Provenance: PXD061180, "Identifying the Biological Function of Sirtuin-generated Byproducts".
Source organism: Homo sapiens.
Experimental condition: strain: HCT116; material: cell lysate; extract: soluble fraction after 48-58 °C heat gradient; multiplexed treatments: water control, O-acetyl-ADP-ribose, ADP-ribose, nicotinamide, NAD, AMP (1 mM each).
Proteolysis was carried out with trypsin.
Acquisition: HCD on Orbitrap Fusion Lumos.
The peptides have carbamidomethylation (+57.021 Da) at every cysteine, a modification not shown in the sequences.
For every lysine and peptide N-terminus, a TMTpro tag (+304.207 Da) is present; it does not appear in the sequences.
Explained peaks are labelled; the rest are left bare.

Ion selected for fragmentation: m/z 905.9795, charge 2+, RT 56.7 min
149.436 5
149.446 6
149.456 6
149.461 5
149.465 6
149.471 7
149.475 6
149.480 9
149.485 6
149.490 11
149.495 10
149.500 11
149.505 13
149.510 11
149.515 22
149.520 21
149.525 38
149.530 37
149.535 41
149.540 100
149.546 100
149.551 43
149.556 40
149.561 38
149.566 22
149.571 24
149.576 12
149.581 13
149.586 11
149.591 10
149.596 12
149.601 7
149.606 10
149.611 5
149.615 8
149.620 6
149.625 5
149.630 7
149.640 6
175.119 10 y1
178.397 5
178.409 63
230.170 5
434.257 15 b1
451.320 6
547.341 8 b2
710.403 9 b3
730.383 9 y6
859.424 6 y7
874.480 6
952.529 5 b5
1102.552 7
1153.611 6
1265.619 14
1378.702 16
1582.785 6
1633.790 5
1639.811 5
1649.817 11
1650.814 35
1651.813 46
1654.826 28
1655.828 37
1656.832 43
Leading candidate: ELYLEEALQNER
How sure: 0.90
Formula: C73[13C]7H128N18[15N]2O27
Calculated monoisotopic mass: 1809.9433 Da
Error: +0.6 ppm
Explained intensity: 5%
Bonds covered: 6 of 11
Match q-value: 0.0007
Source protein: Ethylmalonyl-CoA decarboxylase (ECHDC1, Q9NTX5)
Location: 272-283
Protein's organism: Homo sapiens
Neutral mass: 1809.944 Da
Residues the ladder does not order: L4-E5, A7-E11